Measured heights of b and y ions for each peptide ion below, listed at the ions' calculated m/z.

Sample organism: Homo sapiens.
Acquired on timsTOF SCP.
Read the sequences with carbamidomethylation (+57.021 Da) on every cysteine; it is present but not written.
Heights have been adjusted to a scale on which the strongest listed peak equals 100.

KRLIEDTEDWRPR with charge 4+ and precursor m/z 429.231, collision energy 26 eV
mz:272.172 ab:49 (y2)
mz:307.680 ab:89 (y4^2+)
mz:320.711 ab:54 (b5^2+)
mz:365.193 ab:53 (y5^2+)
mz:378.224 ab:100 (b6^2+)
mz:398.287 ab:68 (b3)
mz:428.748 ab:5 (b7^2+)
mz:429.714 ab:90 (y6^2+)
mz:480.238 ab:67 (y7^2+)
mz:511.371 ab:57 (b4)
mz:537.752 ab:78 (y8^2+)
mz:602.273 ab:61 (y9^2+)
mz:614.352 ab:41 (y4)
mz:658.815 ab:46 (y10^2+)
mz:755.441 ab:31 (b6)

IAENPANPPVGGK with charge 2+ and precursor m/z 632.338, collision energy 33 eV
mz:261.156 ab:30 (y3)
mz:314.171 ab:26 (b3)
mz:360.224 ab:34 (y4)
mz:428.214 ab:38 (b4)
mz:457.277 ab:21 (y5)
mz:525.267 ab:25 (b5)
mz:554.330 ab:100 (y6)
mz:596.304 ab:24 (b6)
mz:668.373 ab:64 (y7)
mz:710.347 ab:11 (b7)
mz:739.410 ab:10 (y8)
mz:836.462 ab:43 (y9)
mz:950.505 ab:16 (y10)
mz:1079.548 ab:19 (y11)
mz:1150.585 ab:12 (y12)

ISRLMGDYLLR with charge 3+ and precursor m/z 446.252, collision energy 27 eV
mz:288.203 ab:57 (y2)
mz:357.224 ab:100 (b3)
mz:401.287 ab:73 (y3)
mz:564.350 ab:40 (y4)
mz:612.332 ab:46 (y10^2+)
mz:679.377 ab:42 (y5)
mz:736.399 ab:50 (y6)
mz:773.397 ab:63 (b7)
mz:1049.545 ab:49 (b9)